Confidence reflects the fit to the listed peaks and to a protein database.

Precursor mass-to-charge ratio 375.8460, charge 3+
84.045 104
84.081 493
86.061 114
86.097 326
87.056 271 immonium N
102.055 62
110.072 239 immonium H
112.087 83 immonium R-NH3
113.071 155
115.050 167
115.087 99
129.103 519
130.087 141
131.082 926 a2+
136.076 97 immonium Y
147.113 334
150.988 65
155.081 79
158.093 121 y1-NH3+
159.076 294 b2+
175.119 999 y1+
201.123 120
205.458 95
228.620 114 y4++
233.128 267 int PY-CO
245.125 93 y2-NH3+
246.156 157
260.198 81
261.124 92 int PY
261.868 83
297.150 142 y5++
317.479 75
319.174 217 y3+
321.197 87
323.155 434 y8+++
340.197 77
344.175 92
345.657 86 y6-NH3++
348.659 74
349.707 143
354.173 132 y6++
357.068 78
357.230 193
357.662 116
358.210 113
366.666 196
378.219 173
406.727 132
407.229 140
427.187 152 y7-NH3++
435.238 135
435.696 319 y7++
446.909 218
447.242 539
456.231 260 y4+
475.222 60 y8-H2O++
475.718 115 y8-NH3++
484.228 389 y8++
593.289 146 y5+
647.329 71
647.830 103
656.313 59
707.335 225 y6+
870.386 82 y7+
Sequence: SAPYNHHGSR
Assignment confidence: high, 99%
Also possible: none in contention
Precursor error: +4.4 ppm
Share of listed intensity explained: 51%
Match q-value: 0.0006
Peptide ends: one end was not made by the enzyme
Order not fixed by the main ion series: S1-A2, G8-S9

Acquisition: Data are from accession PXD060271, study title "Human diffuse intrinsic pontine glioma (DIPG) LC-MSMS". The sample under study is from Homo sapiens. Proteolysis was carried out with trypsin. MS/MS on Q Exactive HF, fragmentation by HCD.